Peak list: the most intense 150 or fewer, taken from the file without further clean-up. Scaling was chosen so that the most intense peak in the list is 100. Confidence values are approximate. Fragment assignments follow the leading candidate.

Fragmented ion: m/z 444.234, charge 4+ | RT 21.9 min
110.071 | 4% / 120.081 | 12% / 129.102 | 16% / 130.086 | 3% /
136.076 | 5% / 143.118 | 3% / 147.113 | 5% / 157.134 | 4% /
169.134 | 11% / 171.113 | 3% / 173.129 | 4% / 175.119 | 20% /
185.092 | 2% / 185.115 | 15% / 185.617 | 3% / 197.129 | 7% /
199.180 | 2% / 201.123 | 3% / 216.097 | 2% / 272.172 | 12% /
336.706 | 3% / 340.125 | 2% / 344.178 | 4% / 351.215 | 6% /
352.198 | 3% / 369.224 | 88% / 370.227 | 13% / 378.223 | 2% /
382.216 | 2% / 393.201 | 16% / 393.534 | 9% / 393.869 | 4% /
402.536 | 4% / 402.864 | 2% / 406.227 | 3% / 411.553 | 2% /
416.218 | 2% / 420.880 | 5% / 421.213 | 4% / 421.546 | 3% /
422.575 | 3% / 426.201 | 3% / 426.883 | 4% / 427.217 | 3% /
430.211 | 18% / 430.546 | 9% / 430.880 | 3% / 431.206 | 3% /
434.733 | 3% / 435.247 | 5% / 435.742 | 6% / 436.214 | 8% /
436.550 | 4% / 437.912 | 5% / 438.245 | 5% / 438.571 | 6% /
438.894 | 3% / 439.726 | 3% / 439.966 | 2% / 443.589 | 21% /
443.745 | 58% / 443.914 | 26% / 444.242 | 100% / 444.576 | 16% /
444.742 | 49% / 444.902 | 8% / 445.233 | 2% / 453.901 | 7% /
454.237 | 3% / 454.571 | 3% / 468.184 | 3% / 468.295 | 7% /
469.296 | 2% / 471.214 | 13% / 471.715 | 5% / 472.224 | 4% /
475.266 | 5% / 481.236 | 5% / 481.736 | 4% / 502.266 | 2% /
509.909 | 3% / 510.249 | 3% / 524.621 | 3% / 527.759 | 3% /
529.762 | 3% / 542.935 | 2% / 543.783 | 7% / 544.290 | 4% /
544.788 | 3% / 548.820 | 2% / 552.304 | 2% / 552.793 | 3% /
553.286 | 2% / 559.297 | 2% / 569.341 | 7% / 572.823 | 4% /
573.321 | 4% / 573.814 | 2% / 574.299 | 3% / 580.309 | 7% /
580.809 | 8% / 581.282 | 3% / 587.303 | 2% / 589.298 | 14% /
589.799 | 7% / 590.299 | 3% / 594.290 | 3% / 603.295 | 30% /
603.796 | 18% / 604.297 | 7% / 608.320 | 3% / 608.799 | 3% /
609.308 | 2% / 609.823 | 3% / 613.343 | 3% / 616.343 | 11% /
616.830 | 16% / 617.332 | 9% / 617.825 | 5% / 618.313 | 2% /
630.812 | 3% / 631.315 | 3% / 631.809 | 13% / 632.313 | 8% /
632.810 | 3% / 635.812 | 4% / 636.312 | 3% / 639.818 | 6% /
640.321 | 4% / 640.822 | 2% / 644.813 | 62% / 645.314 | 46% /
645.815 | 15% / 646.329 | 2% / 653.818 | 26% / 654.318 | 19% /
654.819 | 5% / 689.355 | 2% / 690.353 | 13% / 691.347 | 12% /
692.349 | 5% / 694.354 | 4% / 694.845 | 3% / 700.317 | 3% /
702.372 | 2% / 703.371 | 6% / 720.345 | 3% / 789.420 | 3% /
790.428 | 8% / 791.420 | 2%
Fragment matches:
175.119: y1 +R
272.172: y2 +P
369.224: y3 +P
185.115: y3 2+
468.295: y4 +V
569.341: y5 +T
524.621: y13 3+
340.125: b3 +SDH
468.184: b4 +Q
481.236: b8 2+
529.762: b9 2+ +P
603.295: b10 2+ +F
402.536: b10 3+
653.818: b11 2+ +T
436.214: b11 3+
351.215: y3-H2O
352.198: y3-NH3
700.317: b6-H2O
472.224: b8-H2O 2+
594.290: b10-H2O 2+
644.813: b11-H2O 2+
694.354: b12-H2O 2+
694.845: b12-NH3 2+
439.726: precursor-H2O 4+
169.134: internal-VP-CO
173.129: internal-TV-CO
185.092: internal-SP
197.129: internal-VP
201.123: internal-TV
110.071: imm H
120.081: imm F
185.617: y3 2+ isotope
370.227: y3 isotope
436.550: b11 3+ isotope
469.296: y4 isotope
481.736: b8 2+ isotope
603.796: b10 2+ isotope
604.297: b10 2+ 2nd isotope
645.314: b11-H2O 2+ isotope
645.815: b11-H2O 2+ 2nd isotope
654.318: b11 2+ isotope
654.819: b11 2+ 2nd isotope
Likeliest peptide: SDHQLHRSPFTVPPR (99%)
Chemical formula: C78H120N26O22
Monoisotopic mass: 1772.9070 Da
Precursor neutral mass: 1772.907 Da

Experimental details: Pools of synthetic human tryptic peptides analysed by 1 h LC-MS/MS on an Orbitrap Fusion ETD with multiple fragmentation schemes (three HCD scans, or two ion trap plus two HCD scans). Sample conditions: run type: standard. Fragmentation technique: HCD. Source: synthetic peptides.